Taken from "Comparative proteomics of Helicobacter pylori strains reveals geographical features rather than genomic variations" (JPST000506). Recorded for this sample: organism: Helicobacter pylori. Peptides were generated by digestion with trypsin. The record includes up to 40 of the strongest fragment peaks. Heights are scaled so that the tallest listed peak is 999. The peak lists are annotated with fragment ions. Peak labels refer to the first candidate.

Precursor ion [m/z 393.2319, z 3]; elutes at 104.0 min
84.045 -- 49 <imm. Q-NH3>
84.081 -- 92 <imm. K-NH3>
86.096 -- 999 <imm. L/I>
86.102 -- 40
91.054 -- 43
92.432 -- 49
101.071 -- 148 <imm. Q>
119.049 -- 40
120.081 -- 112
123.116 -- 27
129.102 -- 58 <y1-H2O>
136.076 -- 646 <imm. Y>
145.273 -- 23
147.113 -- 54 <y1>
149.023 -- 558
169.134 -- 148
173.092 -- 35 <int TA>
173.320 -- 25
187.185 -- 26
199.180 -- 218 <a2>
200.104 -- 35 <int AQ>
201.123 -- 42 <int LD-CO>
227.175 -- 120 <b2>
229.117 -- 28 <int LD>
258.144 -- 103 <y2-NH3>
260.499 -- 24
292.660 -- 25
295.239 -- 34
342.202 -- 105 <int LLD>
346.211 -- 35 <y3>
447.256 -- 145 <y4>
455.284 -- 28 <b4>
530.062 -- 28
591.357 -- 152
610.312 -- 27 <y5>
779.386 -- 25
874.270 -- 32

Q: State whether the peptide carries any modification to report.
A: No reportable modification.

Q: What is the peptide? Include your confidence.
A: LLLDLYTAQK 0.99

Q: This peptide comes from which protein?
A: ATP-dependent nuclease subunit B (B0X56_02590, A0ABD6QY59, Helicobacter pylori), residues 263 to 272 (not unique: other genes encoding it, 35).